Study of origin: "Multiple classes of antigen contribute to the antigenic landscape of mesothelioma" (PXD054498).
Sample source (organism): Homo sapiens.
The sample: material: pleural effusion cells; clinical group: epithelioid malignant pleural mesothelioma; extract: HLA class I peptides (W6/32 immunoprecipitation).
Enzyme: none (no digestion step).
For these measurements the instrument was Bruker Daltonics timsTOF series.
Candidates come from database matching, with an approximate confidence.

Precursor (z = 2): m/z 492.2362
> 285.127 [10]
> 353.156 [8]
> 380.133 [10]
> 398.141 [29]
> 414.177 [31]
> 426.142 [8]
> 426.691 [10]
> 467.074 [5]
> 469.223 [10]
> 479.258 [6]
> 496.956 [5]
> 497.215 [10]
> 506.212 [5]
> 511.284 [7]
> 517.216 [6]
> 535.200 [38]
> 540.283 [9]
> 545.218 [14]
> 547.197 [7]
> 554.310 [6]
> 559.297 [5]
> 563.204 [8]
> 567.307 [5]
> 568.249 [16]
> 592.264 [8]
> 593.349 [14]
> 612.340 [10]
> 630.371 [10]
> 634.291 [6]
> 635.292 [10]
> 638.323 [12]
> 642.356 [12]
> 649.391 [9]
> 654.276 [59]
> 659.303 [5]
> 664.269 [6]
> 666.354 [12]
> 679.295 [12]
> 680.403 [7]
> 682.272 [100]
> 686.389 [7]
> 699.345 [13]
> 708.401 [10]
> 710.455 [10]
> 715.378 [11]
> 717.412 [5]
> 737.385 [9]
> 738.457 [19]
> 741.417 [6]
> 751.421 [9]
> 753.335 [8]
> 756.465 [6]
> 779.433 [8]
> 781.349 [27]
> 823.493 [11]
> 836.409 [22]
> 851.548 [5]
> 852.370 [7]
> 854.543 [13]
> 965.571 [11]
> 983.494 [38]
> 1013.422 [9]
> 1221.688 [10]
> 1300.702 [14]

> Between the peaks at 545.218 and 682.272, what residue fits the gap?
Between the peaks lies a gap of 137.054, matching histidine (H), for which the residue mass is 137.059.

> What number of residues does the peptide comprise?
The peptide has 8 residues.

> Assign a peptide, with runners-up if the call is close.
FHEMHVAL - 0.99

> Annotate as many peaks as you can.
285.127 (b2), 380.133 (internal HEM-18), 398.141 (internal HEM), 414.177 (b3), 426.691 (b7^2+), 497.215 (internal EMHV), 517.216 (a4), 535.200 (internal HEMH), 545.218 (b4), 654.276 (a5), 664.269 (b5-18), 682.272 (b5), 699.345 (y6), 753.335 (a6), 781.349 (b6), 836.409 (y7), 852.370 (b7)

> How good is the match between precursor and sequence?
m/z (calc) = 492.2420; error = -11.8 ppm.